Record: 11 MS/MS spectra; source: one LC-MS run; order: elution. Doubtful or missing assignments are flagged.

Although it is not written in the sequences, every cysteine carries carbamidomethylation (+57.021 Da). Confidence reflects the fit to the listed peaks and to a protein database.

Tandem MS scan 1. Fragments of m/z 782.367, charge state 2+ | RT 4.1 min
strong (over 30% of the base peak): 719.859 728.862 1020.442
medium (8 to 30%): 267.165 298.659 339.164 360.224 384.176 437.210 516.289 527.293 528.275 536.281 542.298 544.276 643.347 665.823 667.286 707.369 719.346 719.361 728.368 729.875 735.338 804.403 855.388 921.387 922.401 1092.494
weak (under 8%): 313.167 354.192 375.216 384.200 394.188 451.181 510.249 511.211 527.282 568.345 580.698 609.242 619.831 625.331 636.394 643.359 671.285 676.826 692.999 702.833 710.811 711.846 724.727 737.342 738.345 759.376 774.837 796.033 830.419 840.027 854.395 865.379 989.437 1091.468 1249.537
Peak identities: y7 at 735.338 | y9 +GE at 921.387 | y10 +V at 1020.442 | b7 at 544.276 | b8 +V at 643.347 | y14-NH3 2+ at 667.286 | y15-NH3 2+ at 702.833 | y16-NH3 2+ at 738.345 | b8-H2O at 625.331
Match: AAATSAAVGESADSEAR
Match probability: 60%
Also possible: none
Measured neutral mass: 1562.719 Da

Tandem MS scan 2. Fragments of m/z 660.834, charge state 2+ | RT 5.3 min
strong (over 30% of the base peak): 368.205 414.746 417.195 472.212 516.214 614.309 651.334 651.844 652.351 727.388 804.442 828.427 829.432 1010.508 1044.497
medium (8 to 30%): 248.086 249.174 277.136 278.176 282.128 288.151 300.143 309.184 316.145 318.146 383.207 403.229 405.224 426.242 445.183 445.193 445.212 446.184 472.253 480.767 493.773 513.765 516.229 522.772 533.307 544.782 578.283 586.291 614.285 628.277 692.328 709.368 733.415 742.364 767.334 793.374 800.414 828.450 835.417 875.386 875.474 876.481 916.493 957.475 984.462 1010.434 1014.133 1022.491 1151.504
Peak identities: y5 at 614.309 | y6 +L at 727.388 | y7 +T at 828.427 | y8 +E at 957.475 | y9 +S at 1044.497 | y6-H2O at 709.368
Match: YLSETLTSHNR
Match probability: 99%
Also possible: none
Elemental formula: C56H89N17O20
Species: Mus musculus
Measured neutral mass: 1319.653 Da

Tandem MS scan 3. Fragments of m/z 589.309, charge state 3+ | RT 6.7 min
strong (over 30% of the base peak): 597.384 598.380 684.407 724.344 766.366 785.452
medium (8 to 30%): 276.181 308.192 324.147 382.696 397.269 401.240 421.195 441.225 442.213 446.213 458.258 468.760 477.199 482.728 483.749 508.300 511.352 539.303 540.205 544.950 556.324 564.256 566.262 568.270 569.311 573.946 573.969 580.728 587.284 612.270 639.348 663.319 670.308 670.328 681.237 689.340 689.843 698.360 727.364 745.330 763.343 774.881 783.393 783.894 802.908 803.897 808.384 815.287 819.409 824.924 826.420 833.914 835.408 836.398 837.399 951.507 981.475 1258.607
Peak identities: y6 at 684.407 | y7 +T at 785.452 | y11 at 1258.607 | y12 2+ +H at 698.360 | y14 2+ +LG at 783.393 | y15 2+ +T at 833.914 | b7 at 766.366 | b9 +SQ at 981.475 | y12-H2O 2+ at 689.340 | y12-NH3 2+ at 689.843 | y14-NH3 2+ at 774.881 | y15-H2O 2+ at 824.924 | b8-H2O at 835.408 | b9-NH3 2+ at 482.728 | SSLL internal at 401.240 | y14 2+ iso1 at 783.894
Match: VTLGHEESQTSSLLHK
Match probability: 90%
Also possible: none
Elemental formula: C75H124N22O27
Species: Mus musculus
Measured neutral mass: 1764.905 Da

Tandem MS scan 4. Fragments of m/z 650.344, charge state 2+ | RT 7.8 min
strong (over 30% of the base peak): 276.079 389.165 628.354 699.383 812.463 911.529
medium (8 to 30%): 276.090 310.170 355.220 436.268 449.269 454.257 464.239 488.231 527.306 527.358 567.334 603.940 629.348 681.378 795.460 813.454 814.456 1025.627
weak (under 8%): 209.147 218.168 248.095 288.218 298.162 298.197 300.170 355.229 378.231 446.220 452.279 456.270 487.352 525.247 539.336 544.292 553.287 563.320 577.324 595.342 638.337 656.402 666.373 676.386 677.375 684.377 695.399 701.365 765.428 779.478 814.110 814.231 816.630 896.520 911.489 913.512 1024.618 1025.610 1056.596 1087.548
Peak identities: y6 at 628.354 | y7 +A at 699.383 | y8 +L at 812.463 | y9 +V at 911.529 | y9 2+ at 456.270 | y10 +L at 1024.618 | y7-H2O at 681.378
Match: DCLVLATATHAK
Match probability: 90%
Also possible: none
Elemental formula: C55H94N16O18S
Species: Mus musculus
Measured neutral mass: 1298.673 Da

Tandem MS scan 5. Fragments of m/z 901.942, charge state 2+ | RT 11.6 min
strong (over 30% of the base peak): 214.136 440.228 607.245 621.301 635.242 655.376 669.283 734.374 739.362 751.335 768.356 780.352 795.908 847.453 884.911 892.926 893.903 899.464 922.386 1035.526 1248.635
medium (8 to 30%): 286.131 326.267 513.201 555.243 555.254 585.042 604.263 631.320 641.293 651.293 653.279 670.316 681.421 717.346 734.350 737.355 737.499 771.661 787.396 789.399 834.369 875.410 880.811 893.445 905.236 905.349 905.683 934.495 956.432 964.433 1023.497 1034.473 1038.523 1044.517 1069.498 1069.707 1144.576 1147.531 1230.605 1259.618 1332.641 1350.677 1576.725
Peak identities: -
Match: no confident match
Measured neutral mass: 1801.869 Da

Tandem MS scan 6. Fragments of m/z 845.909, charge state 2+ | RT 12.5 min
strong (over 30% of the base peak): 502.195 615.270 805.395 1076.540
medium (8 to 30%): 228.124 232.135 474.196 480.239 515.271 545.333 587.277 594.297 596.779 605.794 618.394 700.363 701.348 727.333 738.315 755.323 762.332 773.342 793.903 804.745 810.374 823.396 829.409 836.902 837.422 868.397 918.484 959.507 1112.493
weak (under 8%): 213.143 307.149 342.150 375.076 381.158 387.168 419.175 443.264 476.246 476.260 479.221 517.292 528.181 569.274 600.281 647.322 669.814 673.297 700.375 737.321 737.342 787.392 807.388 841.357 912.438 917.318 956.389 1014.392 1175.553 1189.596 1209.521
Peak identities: y9 at 1076.540 | y10 +L at 1189.596 | b3 +EAW at 387.168 | b4 +D at 502.195 | b5 +L at 615.270 | y5-NH3 at 587.277 | y12-NH3 2+ at 737.342 | a4 at 474.196 | p-H2O 2+ at 836.902
Match: EAWDLGVCRDSVQR
Match probability: 60%
Also possible: none
Measured neutral mass: 1689.803 Da

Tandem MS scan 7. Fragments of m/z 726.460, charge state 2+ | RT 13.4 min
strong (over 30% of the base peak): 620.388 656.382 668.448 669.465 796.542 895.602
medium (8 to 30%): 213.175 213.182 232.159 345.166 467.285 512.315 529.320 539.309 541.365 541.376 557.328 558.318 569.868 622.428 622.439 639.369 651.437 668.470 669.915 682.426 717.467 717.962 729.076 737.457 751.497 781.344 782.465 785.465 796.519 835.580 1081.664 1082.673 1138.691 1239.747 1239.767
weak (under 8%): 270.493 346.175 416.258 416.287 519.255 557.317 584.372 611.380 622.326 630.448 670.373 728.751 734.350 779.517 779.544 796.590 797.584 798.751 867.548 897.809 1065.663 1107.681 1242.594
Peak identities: y6 at 668.448 | y7 +K at 796.542 | y8 +V at 895.602 | y10 +GW at 1138.691 | y10 2+ at 569.868 | y11 +T at 1239.767 | y11 2+ at 620.388 | y12 2+ +V at 669.915 | b5 at 557.317 | b6 +V at 656.382 | b10 at 1107.681 | y7-NH3 at 779.517 | y11-H2O 2+ at 611.380 | p-H2O 2+ at 717.467
Match: LVTGWVKPIIIGR
Match probability: 99%
Also possible: none
Elemental formula: C70H118N18O15
Species: Mus musculus
Measured neutral mass: 1450.905 Da

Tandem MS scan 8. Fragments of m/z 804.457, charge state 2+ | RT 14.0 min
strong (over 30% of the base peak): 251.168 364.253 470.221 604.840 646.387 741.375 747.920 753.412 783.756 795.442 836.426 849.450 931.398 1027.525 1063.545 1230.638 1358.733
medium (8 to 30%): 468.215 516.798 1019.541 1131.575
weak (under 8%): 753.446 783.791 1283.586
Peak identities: y6 at 646.387 | y10 at 1131.575 | y13 2+ +HLL at 747.920 | b7 at 849.450 | b9 +LG at 1019.541 | p-H2O 2+ at 795.442
Match: LHLLNEELGELSLK
Match probability: 90%
Also possible: none
Elemental formula: C72H122N18O23
Species: Mus musculus
Measured neutral mass: 1606.899 Da

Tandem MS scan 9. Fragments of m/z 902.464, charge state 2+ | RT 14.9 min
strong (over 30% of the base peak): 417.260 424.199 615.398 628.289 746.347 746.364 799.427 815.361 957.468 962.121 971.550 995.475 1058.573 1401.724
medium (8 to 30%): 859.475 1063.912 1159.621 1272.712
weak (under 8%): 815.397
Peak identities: y8 at 971.550 | y9 +S at 1058.573 | y10 +T at 1159.621 | y11 +L at 1272.712 | b6 at 746.347 | b7-H2O at 815.361
Match: EICELTSIDQVVLER
Match probability: 90%
Also possible: none
Elemental formula: C76H130N20O28S
Species: Mus musculus
Measured neutral mass: 1802.913 Da

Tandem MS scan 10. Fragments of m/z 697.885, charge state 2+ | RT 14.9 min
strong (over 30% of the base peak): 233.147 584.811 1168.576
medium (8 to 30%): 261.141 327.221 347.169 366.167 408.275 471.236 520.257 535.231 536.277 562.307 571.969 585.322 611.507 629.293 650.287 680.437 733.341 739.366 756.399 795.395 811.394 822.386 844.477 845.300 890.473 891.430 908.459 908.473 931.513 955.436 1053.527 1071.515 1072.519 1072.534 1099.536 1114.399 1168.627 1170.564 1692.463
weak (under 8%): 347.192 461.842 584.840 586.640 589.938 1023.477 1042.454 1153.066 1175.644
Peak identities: y7 at 795.395 | y8 +L at 908.473 | y9 +Y at 1071.515 | y9 2+ at 536.277 | y10 +P at 1168.576 | y8-H2O at 890.473 | y8-NH3 at 891.430 | y9-H2O at 1053.527
Match: IIPYLSFGEVEK
Match probability: 70%
Also possible: none
Measured neutral mass: 1393.755 Da

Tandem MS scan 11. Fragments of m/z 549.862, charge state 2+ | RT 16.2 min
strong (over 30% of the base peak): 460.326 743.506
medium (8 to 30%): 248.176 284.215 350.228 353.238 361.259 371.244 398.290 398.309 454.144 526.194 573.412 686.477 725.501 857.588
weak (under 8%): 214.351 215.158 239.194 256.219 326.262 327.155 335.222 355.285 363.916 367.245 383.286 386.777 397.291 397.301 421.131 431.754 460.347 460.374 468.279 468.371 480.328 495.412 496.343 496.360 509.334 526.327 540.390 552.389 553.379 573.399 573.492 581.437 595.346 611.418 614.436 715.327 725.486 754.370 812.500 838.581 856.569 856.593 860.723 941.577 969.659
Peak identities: y5 at 573.399 | y6 +L at 686.477 | y7 +G at 743.506 | y8 +I at 856.593 | y9 +L at 969.659 | b5 at 526.327 | y7-H2O at 725.486 | y8-H2O at 838.581
Match: ELIGLIVLTK
Match probability: 99%
Also possible: none
Elemental formula: C52H95N11O14
Species: Mus musculus
Measured neutral mass: 1097.709 Da

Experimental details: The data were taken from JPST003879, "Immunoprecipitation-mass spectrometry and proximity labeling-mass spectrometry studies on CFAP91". The sample derives from Mus musculus. The study asks which proteins interact with or lie close to the radial spoke 3 protein CFAP91 in mouse testis and sperm. Testis lysates from wild-type mice and from Cfap91 knockout mice rescued with a CFAP91-BioID2-3xFLAG transgene were immunoprecipitated with anti-FLAG. Sperm from the same genotypes were biotin-labelled and streptavidin pull-downs were analysed by LC-MS/MS. Recorded for this sample: method: nanoLC-MS/MS, timsTOF Pro. The protein sample was treated with trypsin for digestion.